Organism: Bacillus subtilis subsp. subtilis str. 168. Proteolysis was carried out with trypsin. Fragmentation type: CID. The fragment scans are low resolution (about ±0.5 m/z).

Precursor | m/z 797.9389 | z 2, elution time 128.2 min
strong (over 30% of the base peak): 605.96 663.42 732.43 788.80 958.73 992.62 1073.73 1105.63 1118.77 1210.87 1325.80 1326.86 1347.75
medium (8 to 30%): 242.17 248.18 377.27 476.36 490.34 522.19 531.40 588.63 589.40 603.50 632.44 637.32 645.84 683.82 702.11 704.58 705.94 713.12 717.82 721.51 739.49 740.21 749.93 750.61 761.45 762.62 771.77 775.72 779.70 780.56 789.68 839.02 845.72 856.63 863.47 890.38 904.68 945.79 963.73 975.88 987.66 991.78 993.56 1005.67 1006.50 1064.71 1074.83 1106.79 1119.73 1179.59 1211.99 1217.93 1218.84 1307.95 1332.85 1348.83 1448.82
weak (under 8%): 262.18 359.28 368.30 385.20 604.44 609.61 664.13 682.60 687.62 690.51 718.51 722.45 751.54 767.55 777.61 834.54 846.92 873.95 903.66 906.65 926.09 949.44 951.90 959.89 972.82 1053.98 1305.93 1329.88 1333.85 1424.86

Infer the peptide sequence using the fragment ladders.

The precursor has m/z 797.9389 and charge 2+, which gives a neutral mass of 1593.863 Da.

y series read C-terminus first; origin at water plus a proton (19.018):
y2 248.18: +229.16 = a gap that could be D + N, or K/Q + T
y3 377.27: +129.09 = E
y4 490.34: +113.07 = L/I
y5 603.50: +113.16 = L/I
y6 732.43: +128.93 = E
y7 845.72: +113.29 = L/I
y8 958.73: +113.01 = L/I
y9 1073.73: +115.00 = D
y10 1210.87: +137.14 = H
y11 1325.80: +114.93 = D
y12 1424.86: +99.06 = V
Remaining mass between the last y ion and MH+: 170.01 = L/I with the terminal +57.02

Start at 1.007 (a proton) and follow the b series from the N-terminus:
b? 385.20: +384.19 = a gap (residues unknown)
b? 522.19: +136.99 = H
b? 637.32: +115.13 = D
b? 750.61: +113.29 = L/I
b? 863.47: +112.86 = L/I
b? 992.62: +129.15 = E
b? 1105.63: +113.01 = L/I
b? 1218.84: +113.21 = L/I
b? 1347.75: +128.91 = E
b? 1448.82: +101.07 = T
Delta (MH+ - H2O - last b): 128.04 = K/Q

It matches (cam)-LVDHDIIEILETK, which is 1593.861 Da by calculation. These steps cannot tell L from I or K from Q.

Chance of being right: 0.85
Marked peaks:
| m/z | ion |
|---|---|
| 242.17 | a2 |
| 248.18 | y2 |
| 359.28 | y3-H2O |
| 368.30 | b3-NH3 |
| 377.27 | y3 |
| 385.20 | b3 |
| 490.34 | y4 |
| 522.19 | b4 |
| 603.50 | y5 |
| 604.44 | y5 13C |
| 605.96 | y10++ |
| 637.32 | b5 |
| 663.42 | y11++ |
| 713.12 | y12++ |
| 732.43 | y6 |
| 750.61 | b6 |
| 751.54 | b6 13C |
| 788.80 | prec-H2O++ |
| 845.72 | y7 |
| 863.47 | b7 |
| 958.73 | y8 |
| 959.89 | y8 13C |
| 992.62 | b8 |
| 993.56 | b8 13C |
| 1073.73 | y9 |
| 1074.83 | y9 13C |
| 1105.63 | b9 |
| 1106.79 | b9 13C |
| 1210.87 | y10 |
| 1211.99 | y10 13C |
| 1218.84 | b10 |
| 1325.80 | y11 |
| 1326.86 | y11 13C |
| 1329.88 | b11-H2O |
| 1347.75 | b11 |
| 1348.83 | b11 13C |
| 1424.86 | y12 |
| 1448.82 | b12 |